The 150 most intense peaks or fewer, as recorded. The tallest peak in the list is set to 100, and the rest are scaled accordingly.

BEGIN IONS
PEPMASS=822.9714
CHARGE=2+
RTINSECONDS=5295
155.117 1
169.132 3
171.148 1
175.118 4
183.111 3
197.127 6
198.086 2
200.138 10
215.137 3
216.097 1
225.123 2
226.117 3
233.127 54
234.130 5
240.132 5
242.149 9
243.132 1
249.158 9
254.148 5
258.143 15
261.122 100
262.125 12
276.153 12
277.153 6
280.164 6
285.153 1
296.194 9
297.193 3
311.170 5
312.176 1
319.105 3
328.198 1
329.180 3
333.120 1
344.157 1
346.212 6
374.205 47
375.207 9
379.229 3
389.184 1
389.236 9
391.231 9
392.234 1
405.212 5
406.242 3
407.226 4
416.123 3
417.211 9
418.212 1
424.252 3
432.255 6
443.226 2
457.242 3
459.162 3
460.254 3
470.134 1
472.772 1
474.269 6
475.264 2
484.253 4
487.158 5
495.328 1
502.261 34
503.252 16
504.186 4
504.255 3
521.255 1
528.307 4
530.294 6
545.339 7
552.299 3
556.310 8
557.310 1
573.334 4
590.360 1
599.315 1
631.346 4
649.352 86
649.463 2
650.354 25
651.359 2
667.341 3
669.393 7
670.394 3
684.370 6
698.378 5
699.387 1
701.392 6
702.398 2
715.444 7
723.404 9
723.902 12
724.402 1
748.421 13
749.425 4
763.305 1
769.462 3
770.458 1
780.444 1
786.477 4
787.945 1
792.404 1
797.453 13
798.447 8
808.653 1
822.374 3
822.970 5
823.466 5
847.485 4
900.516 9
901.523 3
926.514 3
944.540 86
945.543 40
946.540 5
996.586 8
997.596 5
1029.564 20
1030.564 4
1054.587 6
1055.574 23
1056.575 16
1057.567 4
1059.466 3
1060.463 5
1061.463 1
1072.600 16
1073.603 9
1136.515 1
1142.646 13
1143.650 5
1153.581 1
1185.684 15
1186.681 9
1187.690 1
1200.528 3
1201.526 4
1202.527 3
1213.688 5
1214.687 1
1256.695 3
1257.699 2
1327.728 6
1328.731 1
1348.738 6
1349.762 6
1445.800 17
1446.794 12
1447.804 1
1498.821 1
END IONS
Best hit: AKPYIQPVVPYIEK - 99%
Molecular formula: C80H125N17O20 | Monoisotopic mass: 1643.9287 Da | Share of listed intensity explained: 76% | Precursor neutral mass: 1643.928 Da
Annotated peaks: 276.153 = y2; 389.236 = y3; 552.299 = y4; 649.352 = y5; 748.421 = y6; 847.485 = y7; 424.252 = y7(2+); 944.540 = y8; 472.772 = y8(2+); 1072.600 = y9; 1185.684 = y10; 1348.738 = y11; 1445.800 = y12; 723.404 = y12(2+); 200.138 = b2; 297.193 = b3; 460.254 = b4; 573.334 = b5; 701.392 = b6; 996.586 = b9; 1256.695 = b11; 1498.821 = b13; 258.143 = y2-18; 631.346 = y5-18; 926.514 = y8-18; 1054.587 = y9-18; 1055.574 = y9-17; 183.111 = b2-17; 280.164 = b3-17; 443.226 = b4-17; 556.310 = b5-17; 684.370 = b6-17; 780.444 = b7-18; 432.255 = a4; 545.339 = a5; 822.970 = parent(2+); 169.132 = internal PV-28; 197.127 = internal PV; 215.137 = internal IE-28; 225.123 = internal IE-18; 226.117 = internal QP; 233.127 = internal PY-28; 242.149 = internal IQ; 243.132 = internal IE; 249.158 = internal YI-28; 261.122 = internal PY; 277.153 = internal YI; 296.194 = internal PVV; 374.205 = internal PYI; 405.212 = internal YIQ; 502.261 = internal PYIQ; 599.315 = internal PYIQP; 669.393 = internal PVVPYI; 698.378 = internal PYIQPV; 234.130 = internal PY-28+i; 262.125 = internal PY+i; 375.207 = internal PYI+i; 557.310 = b5-17+i; 650.354 = y5+i; 651.359 = y5+2i; 670.394 = internal PVVPYI+i; 699.387 = internal PYIQPV+i; 702.398 = b6+i; 723.902 = y12(2+)+i; 724.402 = y12(2+)+2i; 749.425 = y6+i; 823.466 = parent(2+)+i; 945.543 = y8+i; 946.540 = y8+2i; 997.596 = b9+i; 1056.575 = y9-17+i; 1073.603 = y9+i; 1186.681 = y10+i; 1187.690 = y10+2i; 1257.699 = b11+i; 1446.794 = y12+i; 1447.804 = y12+2i

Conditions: The peptides come from proteins digested with trypsin. Acquisition details: instrument Q Exactive, fragmentation HCD.